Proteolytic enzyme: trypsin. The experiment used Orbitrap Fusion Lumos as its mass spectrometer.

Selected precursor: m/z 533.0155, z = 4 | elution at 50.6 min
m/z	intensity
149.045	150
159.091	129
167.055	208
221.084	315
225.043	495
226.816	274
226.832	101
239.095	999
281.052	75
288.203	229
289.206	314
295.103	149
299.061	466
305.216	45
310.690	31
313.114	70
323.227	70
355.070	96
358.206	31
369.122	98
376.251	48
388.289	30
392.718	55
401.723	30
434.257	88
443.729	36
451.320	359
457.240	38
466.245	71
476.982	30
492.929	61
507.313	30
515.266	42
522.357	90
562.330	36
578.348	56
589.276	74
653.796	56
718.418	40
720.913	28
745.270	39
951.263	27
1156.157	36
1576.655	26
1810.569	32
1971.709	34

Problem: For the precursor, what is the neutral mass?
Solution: Multiplying (m/z − 1.00728) by 4 gives a neutral mass of 2128.033 Da.

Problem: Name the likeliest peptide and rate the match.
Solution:
#1 (tmtpro)-TTAHSEMDEEGWK(tmtpro): 99%

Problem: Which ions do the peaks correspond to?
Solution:
159.091: Imm-W
305.216: tag ion
310.690: y2-NH3^2
358.206: b4^2
392.718: b5-H2O^2
401.723: b5^2
451.320: y1
457.240: b6-H2O^2
466.245: b6^2
507.313: b2
578.348: b3
589.276: b8^2
653.796: b9^2

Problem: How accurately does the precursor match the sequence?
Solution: The deviation from the calculated m/z of 533.0171 is -3.0 ppm.

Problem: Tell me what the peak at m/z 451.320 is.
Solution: m/z 451.320 represents y1, namely the last residue (K), charge 1+.

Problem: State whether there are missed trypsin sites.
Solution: Zero.